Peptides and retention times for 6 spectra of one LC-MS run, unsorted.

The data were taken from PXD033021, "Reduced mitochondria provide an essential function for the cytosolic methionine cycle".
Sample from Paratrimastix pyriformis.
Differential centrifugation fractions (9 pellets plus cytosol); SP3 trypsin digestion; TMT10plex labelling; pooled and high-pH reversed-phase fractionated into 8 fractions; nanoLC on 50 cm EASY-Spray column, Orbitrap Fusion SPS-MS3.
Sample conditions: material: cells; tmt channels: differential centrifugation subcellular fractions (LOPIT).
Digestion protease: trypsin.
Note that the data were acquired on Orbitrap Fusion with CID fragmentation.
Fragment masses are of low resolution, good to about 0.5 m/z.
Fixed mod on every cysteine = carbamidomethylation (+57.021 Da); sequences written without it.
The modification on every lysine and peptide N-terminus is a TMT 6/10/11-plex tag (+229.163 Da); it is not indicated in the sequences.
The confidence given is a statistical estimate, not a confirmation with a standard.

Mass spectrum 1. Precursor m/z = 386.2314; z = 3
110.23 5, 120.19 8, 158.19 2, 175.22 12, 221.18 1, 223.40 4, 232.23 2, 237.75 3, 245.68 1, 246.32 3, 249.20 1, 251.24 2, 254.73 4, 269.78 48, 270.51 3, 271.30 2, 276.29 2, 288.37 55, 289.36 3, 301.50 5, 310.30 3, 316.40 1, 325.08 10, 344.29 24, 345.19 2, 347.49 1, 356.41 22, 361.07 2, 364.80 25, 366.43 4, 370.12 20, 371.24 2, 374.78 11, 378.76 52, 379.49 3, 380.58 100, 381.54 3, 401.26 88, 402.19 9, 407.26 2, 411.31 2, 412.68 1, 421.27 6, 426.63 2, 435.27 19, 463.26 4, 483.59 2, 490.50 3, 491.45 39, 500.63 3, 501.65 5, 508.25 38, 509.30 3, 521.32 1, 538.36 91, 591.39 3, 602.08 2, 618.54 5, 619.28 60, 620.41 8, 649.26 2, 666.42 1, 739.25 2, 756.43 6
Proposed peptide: NFQHILR
Posterior probability: 99%
Assignments:
110.23 5 [imm(H)], 120.19 8 [imm(F)], 158.19 2 [?], 175.22 12 [y1], 221.18 1 [?], 223.40 4 [?], 232.23 2 [?], 237.75 3 [?], 245.68 1 [?], 246.32 3 [?], 249.20 1 [?], 251.24 2 [?], 254.73 4 [?], 269.78 48 [y4^2], 270.51 3 [?], 271.30 2 [?], 276.29 2 [?], 288.37 55 [y2], 289.36 3 [?], 301.50 5 [?], 310.30 3 [?], 316.40 1 [?], 325.08 10 [?], 344.29 24 [b1], 345.19 2 [?], 347.49 1 [?], 356.41 22 [?], 361.07 2 [?], 364.80 25 [?], 366.43 4 [?], 370.12 20 [b4-H2O^2 or b4-NH3^2], 371.24 2 [?], 374.78 11 [?], 378.76 52 [b4^2], 379.49 3 [?], 380.58 100 [parent-H2O^3], 381.54 3 [?], 401.26 88 [y3], 402.19 9 [y3 iso1], 407.26 2 [?], 411.31 2 [?], 412.68 1 [?], 421.27 6 [?], 426.63 2 [?], 435.27 19 [b5^2], 463.26 4 [a2], 483.59 2 [?], 490.50 3 [?], 491.45 39 [b2], 500.63 3 [?], 501.65 5 [?], 508.25 38 [?], 509.30 3 [?], 521.32 1 [?], 538.36 91 [y4], 591.39 3 [a3], 602.08 2 [?], 618.54 5 [?], 619.28 60 [b3], 620.41 8 [b3 iso1], 649.26 2 [?], 666.42 1 [?], 739.25 2 [?], 756.43 6 [b4]
Elution time: 58.7 minutes

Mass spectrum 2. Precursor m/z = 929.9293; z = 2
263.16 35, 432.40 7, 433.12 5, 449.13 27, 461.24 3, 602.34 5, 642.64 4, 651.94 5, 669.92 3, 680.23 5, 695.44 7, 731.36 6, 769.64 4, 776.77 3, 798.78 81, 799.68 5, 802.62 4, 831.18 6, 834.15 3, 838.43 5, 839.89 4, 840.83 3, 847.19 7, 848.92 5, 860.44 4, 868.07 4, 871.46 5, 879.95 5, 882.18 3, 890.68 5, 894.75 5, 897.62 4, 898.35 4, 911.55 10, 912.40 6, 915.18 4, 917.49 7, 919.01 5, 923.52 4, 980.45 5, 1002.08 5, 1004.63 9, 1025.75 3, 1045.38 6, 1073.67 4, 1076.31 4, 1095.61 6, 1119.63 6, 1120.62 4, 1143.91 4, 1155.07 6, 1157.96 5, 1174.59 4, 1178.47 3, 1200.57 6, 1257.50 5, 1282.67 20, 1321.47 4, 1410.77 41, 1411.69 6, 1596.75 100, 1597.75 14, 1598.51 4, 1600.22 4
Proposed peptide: DSGIEWSDYQWPF
Posterior probability: 99%
Assignments:
263.16 35 [y2], 432.40 7 [b2], 433.12 5 [?], 449.13 27 [y3], 461.24 3 [a3], 602.34 5 [b4], 642.64 4 [?], 651.94 5 [?], 669.92 3 [?], 680.23 5 [?], 695.44 7 [?], 731.36 6 [b5], 769.64 4 [?], 776.77 3 [?], 798.78 81 [?], 799.68 5 [?], 802.62 4 [?], 831.18 6 [?], 834.15 3 [?], 838.43 5 [y6-NH3], 839.89 4 [?], 840.83 3 [?], 847.19 7 [?], 848.92 5 [?], 860.44 4 [?], 868.07 4 [?], 871.46 5 [?], 879.95 5 [?], 882.18 3 [?], 890.68 5 [?], 894.75 5 [?], 897.62 4 [?], 898.35 4 [?], 911.55 10 [?], 912.40 6 [?], 915.18 4 [?], 917.49 7 [b6], 919.01 5 [?], 923.52 4 [?], 980.45 5 [?], 1002.08 5 [?], 1004.63 9 [b7], 1025.75 3 [?], 1045.38 6 [?], 1073.67 4 [?], 1076.31 4 [?], 1095.61 6 [?], 1119.63 6 [b8], 1120.62 4 [b8 iso1], 1143.91 4 [?], 1155.07 6 [?], 1157.96 5 [?], 1174.59 4 [?], 1178.47 3 [?], 1200.57 6 [?], 1257.50 5 [y9], 1282.67 20 [b9], 1321.47 4 [?], 1410.77 41 [b10], 1411.69 6 [b10 iso1], 1596.75 100 [b11], 1597.75 14 [b11 iso1], 1598.51 4 [?], 1600.22 4 [?]
Elution time: 173.2 minutes

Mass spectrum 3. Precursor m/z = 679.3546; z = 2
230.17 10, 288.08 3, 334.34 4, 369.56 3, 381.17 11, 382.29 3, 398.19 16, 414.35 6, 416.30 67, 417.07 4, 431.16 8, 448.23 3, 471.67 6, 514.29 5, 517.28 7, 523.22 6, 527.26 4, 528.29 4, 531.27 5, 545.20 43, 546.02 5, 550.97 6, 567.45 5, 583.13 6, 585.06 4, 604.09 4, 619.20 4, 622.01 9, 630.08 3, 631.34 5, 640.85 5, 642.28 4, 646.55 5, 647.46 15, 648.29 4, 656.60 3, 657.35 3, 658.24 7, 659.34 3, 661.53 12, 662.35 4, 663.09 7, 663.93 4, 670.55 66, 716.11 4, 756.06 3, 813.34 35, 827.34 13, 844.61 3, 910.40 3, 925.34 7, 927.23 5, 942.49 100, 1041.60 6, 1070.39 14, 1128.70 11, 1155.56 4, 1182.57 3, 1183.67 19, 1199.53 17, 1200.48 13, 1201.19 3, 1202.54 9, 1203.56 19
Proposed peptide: SNNPNADQIR
Posterior probability: 99%
Assignments:
230.17 10 [?], 288.08 3 [y2], 334.34 4 [?], 369.56 3 [?], 381.17 11 [?], 382.29 3 [?], 398.19 16 [y3-H2O], 414.35 6 [?], 416.30 67 [y3], 417.07 4 [?], 431.16 8 [b2], 448.23 3 [?], 471.67 6 [?], 514.29 5 [?], 517.28 7 [a3], 523.22 6 [?], 527.26 4 [b3-H2O], 528.29 4 [b3-NH3], 531.27 5 [y4], 545.20 43 [b3], 546.02 5 [b3 iso1], 550.97 6 [?], 567.45 5 [?], 583.13 6 [?], 585.06 4 [?], 604.09 4 [?], 619.20 4 [?], 622.01 9 [?], 630.08 3 [?], 631.34 5 [?], 640.85 5 [?], 642.28 4 [b4], 646.55 5 [?], 647.46 15 [?], 648.29 4 [?], 656.60 3 [?], 657.35 3 [?], 658.24 7 [?], 659.34 3 [?], 661.53 12 [?], 662.35 4 [?], 663.09 7 [?], 663.93 4 [?], 670.55 66 [parent-H2O^2], 716.11 4 [?], 756.06 3 [?], 813.34 35 [y7], 827.34 13 [b6], 844.61 3 [?], 910.40 3 [y8-NH3], 925.34 7 [b7-NH3], 927.23 5 [?], 942.49 100 [b7], 1041.60 6 [?], 1070.39 14 [b8], 1128.70 11 [?], 1155.56 4 [a9], 1182.57 3 [?], 1183.67 19 [b9], 1199.53 17 [?], 1200.48 13 [?], 1201.19 3 [?], 1202.54 9 [?], 1203.56 19 [?]
Elution time: 37.5 minutes

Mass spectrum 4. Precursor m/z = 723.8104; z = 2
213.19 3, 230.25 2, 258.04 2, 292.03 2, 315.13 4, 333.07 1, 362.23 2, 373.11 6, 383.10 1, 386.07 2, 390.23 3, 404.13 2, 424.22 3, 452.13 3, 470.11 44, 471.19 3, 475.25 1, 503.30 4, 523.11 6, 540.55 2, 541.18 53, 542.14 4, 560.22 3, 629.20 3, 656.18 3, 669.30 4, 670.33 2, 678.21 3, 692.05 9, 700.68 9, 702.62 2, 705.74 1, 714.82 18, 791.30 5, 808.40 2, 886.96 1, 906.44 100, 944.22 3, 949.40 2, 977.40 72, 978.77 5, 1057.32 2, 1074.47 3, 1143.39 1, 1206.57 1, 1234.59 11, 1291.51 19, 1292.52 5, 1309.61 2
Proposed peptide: CLGCADAPCGH
Posterior probability: 99%
Assignments:
213.19 3 [y2], 230.25 2 [?], 258.04 2 [?], 292.03 2 [?], 315.13 4 [?], 333.07 1 [?], 362.23 2 [?], 373.11 6 [y3], 383.10 1 [?], 386.07 2 [?], 390.23 3 [b1], 404.13 2 [?], 424.22 3 [?], 452.13 3 [y4-H2O], 470.11 44 [y4], 471.19 3 [y4 iso1], 475.25 1 [a2], 503.30 4 [b2], 523.11 6 [y5-H2O], 540.55 2 [?], 541.18 53 [y5], 542.14 4 [y5 iso1], 560.22 3 [b3], 629.20 3 [?], 656.18 3 [y6], 669.30 4 [?], 670.33 2 [?], 678.21 3 [?], 692.05 9 [?], 700.68 9 [?], 702.62 2 [?], 705.74 1 [?], 714.82 18 [parent-H2O^2], 791.30 5 [b5], 808.40 2 [?], 886.96 1 [?], 906.44 100 [b6], 944.22 3 [y9], 949.40 2 [a7], 977.40 72 [b7], 978.77 5 [?], 1057.32 2 [y10], 1074.47 3 [b8], 1143.39 1 [?], 1206.57 1 [?], 1234.59 11 [b9], 1291.51 19 [b10], 1292.52 5 [b10 iso1], 1309.61 2 [?]
Elution time: 55.2 minutes

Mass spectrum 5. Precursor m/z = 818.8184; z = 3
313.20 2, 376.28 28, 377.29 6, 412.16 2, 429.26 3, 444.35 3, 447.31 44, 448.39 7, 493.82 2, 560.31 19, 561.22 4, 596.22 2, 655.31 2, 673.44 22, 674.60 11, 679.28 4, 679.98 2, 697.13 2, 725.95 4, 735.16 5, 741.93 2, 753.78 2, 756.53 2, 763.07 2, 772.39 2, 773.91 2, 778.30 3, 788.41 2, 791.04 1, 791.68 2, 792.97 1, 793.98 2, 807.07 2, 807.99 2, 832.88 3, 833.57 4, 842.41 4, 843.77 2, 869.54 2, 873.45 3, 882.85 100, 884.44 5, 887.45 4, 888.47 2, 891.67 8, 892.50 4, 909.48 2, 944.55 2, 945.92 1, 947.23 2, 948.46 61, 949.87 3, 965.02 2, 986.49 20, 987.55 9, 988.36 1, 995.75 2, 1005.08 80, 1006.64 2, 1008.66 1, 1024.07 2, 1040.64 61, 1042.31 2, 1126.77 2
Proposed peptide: FAGPDAVVPAQDLATVLLAK
Posterior probability: 99%
Assignments:
313.20 2 [?], 376.28 28 [y1], 377.29 6 [?], 412.16 2 [?], 429.26 3 [y2-H2O], 444.35 3 [?], 447.31 44 [y2], 448.39 7 [?], 493.82 2 [?], 560.31 19 [y3], 561.22 4 [y3 iso1], 596.22 2 [?], 655.31 2 [?], 673.44 22 [y4], 674.60 11 [y4 iso1], 679.28 4 [?], 679.98 2 [?], 697.13 2 [?], 725.95 4 [y12-H2O^2], 735.16 5 [y12^2], 741.93 2 [?], 753.78 2 [?], 756.53 2 [?], 763.07 2 [?], 772.39 2 [y5], 773.91 2 [?], 778.30 3 [?], 788.41 2 [?], 791.04 1 [?], 791.68 2 [?], 792.97 1 [?], 793.98 2 [?], 807.07 2 [?], 807.99 2 [?], 832.88 3 [?], 833.57 4 [?], 842.41 4 [?], 843.77 2 [?], 869.54 2 [?], 873.45 3 [y6], 882.85 100 [b16-H2O^2], 884.44 5 [?], 887.45 4 [b7], 888.47 2 [b7 iso1], 891.67 8 [b16^2], 892.50 4 [?], 909.48 2 [?], 944.55 2 [?], 945.92 1 [?], 947.23 2 [?], 948.46 61 [b17^2], 949.87 3 [?], 965.02 2 [?], 986.49 20 [b8], 987.55 9 [b8 iso1], 988.36 1 [?], 995.75 2 [?], 1005.08 80 [?], 1006.64 2 [?], 1008.66 1 [?], 1024.07 2 [?], 1040.64 61 [?], 1042.31 2 [?], 1126.77 2 [?]
Elution time: 165.1 minutes

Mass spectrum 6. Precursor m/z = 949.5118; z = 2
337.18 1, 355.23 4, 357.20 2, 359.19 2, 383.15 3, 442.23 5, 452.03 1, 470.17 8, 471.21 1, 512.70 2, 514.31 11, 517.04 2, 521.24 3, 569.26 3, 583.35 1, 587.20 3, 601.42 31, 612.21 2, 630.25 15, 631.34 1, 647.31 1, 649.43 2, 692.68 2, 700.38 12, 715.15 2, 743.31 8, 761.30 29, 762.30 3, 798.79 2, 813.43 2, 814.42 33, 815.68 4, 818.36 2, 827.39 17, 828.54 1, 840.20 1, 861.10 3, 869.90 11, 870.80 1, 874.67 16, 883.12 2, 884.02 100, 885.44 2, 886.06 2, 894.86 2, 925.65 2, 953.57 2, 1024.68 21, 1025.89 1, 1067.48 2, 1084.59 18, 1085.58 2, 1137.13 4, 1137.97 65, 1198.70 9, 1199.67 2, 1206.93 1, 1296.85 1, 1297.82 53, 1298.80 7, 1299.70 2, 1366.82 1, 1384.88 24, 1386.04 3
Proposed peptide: ELDINPLLCSPDGIL
Posterior probability: 99%
Assignments:
337.18 1 [?], 355.23 4 [?], 357.20 2 [?], 359.19 2 [?], 383.15 3 [?], 442.23 5 [?], 452.03 1 [?], 470.17 8 [?], 471.21 1 [?], 512.70 2 [?], 514.31 11 [y5], 517.04 2 [?], 521.24 3 [?], 569.26 3 [b3-H2O], 583.35 1 [?], 587.20 3 [b3], 601.42 31 [y6], 612.21 2 [?], 630.25 15 [?], 631.34 1 [?], 647.31 1 [?], 649.43 2 [?], 692.68 2 [?], 700.38 12 [b4], 715.15 2 [?], 743.31 8 [y7-H2O], 761.30 29 [y7], 762.30 3 [y7 iso1], 798.79 2 [?], 813.43 2 [?], 814.42 33 [b5], 815.68 4 [?], 818.36 2 [?], 827.39 17 [?], 828.54 1 [?], 840.20 1 [?], 861.10 3 [?], 869.90 11 [?], 870.80 1 [?], 874.67 16 [y8], 883.12 2 [?], 884.02 100 [?], 885.44 2 [?], 886.06 2 [?], 894.86 2 [?], 925.65 2 [?], 953.57 2 [?], 1024.68 21 [b7], 1025.89 1 [?], 1067.48 2 [?], 1084.59 18 [y10], 1085.58 2 [y10 iso1], 1137.13 4 [?], 1137.97 65 [b8], 1198.70 9 [y11], 1199.67 2 [y11 iso1], 1206.93 1 [?], 1296.85 1 [?], 1297.82 53 [b9], 1298.80 7 [b9 iso1], 1299.70 2 [?], 1366.82 1 [?], 1384.88 24 [b10], 1386.04 3 [b10 iso1]
Elution time: 176.1 minutes